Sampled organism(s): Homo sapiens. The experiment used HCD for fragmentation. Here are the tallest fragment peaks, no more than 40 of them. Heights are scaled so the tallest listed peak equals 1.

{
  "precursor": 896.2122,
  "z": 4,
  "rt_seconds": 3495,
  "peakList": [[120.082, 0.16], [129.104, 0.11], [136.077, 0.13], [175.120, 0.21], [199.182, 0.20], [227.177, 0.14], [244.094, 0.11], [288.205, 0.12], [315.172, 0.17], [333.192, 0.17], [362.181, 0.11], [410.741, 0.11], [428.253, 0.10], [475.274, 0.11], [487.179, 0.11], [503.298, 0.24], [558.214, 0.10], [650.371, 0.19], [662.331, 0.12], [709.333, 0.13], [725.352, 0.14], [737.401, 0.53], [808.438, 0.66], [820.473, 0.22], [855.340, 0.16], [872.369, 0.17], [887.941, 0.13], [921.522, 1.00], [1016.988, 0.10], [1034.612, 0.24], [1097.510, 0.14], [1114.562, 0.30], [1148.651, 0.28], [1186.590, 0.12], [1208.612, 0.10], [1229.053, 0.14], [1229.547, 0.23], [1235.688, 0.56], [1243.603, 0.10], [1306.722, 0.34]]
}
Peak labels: 120.082: imm. F | 175.120: y1 | 199.182: IL-CO internal | 227.177: IL internal | 244.094: DQ internal | 315.172: SNI internal | 333.192: y3 | 428.253: SNIL internal | 503.298: y5 | 650.371: y6 | 737.401: y7 | 808.438: y8 | 887.941: y18-H2O++ | 921.522: y9 | 1034.612: y10 | 1148.651: y11 | 1208.612: b23-H2O++ | 1235.688: y12 | 1306.722: y13
Matches: {"(ac)-FNIGSRGPLPLSSQHRGDADQASNILASFGLSAR": "90%"}
Mods: acetylation on the N-terminus | Elemental formula: C154H245N49O50 | Monoisotopic mass: 3580.8135 Da | Bonds covered: 11 of 33 | Protein match: Matrin-3 (MATR3, P43243) | Protein positions: 87-120 | Organism: Homo sapiens | Observed mass: 3580.820 Da | Residues whose order the peaks leave open: F1-Q21, G30-L31, S32-A33